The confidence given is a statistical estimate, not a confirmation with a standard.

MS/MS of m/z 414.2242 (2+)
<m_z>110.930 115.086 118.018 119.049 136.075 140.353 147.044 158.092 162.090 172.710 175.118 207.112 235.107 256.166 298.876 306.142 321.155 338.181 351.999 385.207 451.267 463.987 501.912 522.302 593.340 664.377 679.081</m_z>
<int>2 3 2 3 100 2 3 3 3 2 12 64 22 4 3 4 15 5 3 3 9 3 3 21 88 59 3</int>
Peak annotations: 136.075 is immonium Y | 593.340 is y_5 | 207.112 is a_2 | 664.377 is y_6 | 235.107 is b_2 | 522.302 is y_4 | 321.155 is y_2-NH3 | 175.118 is y_1 | 451.267 is y_3 | 338.181 is y_2 | 256.166 is internal AAL | 306.142 is b_3 | 158.092 is y_1-NH3
First choice: YAAALYR (confident)
Modifications: none; Chemical formula: C39H58N10O10; Monoisotopic mass: 826.4337 Da; Mass error: +0.1 ppm; Intensity explained: 91%; Backbone bonds with an ion: 6 of 6; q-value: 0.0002; Source protein: DNA-directed RNA polymerase III subunit RPC5 (POLR3E, Q9NVU0); Protein's organism: Homo sapiens; Residues whose order the peaks leave open: none

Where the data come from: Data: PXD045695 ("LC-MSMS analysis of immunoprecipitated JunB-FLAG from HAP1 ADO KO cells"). The sample under study is from Homo sapiens. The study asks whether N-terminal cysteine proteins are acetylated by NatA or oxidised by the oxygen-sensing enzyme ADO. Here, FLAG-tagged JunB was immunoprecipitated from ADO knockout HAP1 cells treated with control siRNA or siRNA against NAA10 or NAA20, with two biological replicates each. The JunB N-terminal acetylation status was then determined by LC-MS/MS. Conditions of this sample: strain: HAP1; material: cells; genotype: ADO knockout, transfected with JUNB-FLAG plasmid; health: chronic myelogenous leukemia derived cell line; treatment: non-targeting control siRNA; dose: 25 nM siRNA; medium: IMDM; extract: JUNB-FLAG immunoprecipitation (Flag-Trap), Arg-C digest. Acquisition: HCD on Orbitrap Eclipse.